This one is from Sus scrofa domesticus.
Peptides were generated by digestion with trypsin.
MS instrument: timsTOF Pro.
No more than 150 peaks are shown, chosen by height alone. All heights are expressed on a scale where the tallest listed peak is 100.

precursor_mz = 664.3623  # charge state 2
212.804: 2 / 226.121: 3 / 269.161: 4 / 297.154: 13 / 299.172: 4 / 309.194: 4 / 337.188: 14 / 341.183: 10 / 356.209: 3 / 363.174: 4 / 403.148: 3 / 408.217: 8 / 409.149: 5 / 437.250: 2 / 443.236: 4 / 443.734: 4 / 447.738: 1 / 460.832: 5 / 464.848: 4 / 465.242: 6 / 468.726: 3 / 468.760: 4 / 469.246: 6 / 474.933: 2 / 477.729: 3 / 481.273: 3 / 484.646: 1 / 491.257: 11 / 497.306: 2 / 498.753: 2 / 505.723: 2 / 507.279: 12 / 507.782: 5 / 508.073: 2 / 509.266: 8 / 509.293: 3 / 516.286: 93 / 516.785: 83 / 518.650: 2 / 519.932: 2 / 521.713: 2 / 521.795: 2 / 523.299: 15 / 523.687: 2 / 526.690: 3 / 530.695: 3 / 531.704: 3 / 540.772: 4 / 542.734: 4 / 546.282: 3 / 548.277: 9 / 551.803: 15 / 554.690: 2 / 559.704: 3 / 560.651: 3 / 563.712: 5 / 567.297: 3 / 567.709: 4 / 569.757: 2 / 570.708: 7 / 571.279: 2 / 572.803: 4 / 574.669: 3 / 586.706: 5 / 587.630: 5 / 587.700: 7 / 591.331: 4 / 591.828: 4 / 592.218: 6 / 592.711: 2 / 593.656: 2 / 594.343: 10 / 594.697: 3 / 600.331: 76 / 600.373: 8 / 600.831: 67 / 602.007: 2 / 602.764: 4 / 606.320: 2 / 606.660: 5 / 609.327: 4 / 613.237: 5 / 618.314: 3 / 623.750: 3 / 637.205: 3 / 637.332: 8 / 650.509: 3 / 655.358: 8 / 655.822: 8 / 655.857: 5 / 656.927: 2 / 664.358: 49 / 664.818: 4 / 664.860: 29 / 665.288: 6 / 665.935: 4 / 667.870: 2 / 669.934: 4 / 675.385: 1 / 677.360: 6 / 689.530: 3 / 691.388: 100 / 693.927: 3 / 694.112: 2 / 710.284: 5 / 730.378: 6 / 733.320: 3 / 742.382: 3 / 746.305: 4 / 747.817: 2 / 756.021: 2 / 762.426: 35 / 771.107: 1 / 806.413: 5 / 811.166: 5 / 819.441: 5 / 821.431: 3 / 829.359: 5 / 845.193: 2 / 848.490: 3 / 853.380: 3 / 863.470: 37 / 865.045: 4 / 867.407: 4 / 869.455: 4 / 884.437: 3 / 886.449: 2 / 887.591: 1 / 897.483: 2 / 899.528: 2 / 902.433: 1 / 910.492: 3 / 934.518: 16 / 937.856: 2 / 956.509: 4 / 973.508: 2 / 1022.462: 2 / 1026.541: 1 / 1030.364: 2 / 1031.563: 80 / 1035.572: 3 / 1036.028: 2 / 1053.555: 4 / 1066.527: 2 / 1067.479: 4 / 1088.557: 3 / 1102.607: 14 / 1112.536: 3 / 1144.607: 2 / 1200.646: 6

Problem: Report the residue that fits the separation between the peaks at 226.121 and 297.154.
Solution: The residue matching the gap of 71.033 is alanine (A), residue mass 71.037.

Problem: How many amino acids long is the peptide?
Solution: 15 residues in total.

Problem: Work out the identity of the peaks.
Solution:
523.30	y5
594.34	y6
691.39	y7
762.43	y8
863.47	y9
934.52	y10
1031.56	y11
516.29	y11^2
1102.61	y12
551.80	y12^2
600.33	y13^2
226.12	b3
297.15	b4
465.24	b6
637.33	b8
973.51	b12
507.28	y11-H2O^2
591.33	y13-H2O^2
548.28	b7-H2O
1026.54	b13-H2O
269.16	a4
437.25	a6
655.36	p-H2O^2
664.36	p^2
337.19	internal APAP
341.18	internal APAT
507.78	y11-H2O^2+i
516.79	y11^2+i
591.83	y13-H2O^2+i
600.83	y13^2+i
655.86	p-H2O^2+i
664.86	p^2+i

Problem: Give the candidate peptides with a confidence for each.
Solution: GAPAPATAPAPAAHK, probability 0.99

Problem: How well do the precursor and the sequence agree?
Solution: The theoretical value, m/z 664.3595, yields a relative error of +4.2 ppm.

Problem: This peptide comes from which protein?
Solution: H1.10 linker histone (H1-10, A0A4X1TWR8), residues 129 to 143.